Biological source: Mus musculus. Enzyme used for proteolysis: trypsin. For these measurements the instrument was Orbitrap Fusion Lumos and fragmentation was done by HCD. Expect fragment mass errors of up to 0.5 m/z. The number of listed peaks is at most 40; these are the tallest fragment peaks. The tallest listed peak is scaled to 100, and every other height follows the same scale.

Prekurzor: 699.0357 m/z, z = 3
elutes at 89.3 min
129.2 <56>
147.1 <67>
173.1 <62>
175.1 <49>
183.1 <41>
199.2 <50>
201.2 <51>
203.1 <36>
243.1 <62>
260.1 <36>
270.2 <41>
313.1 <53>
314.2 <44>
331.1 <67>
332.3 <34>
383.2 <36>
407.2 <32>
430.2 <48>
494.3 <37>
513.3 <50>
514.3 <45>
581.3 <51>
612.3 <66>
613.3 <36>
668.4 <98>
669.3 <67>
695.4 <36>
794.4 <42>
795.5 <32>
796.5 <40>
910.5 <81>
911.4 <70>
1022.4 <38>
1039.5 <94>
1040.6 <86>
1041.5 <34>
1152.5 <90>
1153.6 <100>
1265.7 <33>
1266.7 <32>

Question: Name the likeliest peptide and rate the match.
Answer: {"DSQVTVSIILENQSSSFLK": "99%"}

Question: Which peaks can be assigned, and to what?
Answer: 147.1 (y1) | 260.1 (y2) | 407.2 (y3) | 494.3 (y4) | 581.3 (y5) | 668.4 (y6) | 796.5 (y7) | 910.5 (y8) | 1039.5 (y9) | 1152.5 (y10) | 1265.7 (y11) | 203.1 (b2) | 331.1 (b3) | 430.2 (b4) | 313.1 (b3-H2O) | 612.3 (b6-H2O) | 175.1 (a2) | 1266.7 (y11 13C)

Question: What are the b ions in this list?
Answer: b2, b3 and b4.

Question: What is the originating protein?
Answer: AP-3 complex subunit delta-1 (Ap3d1, O54774), residues 990 to 1008.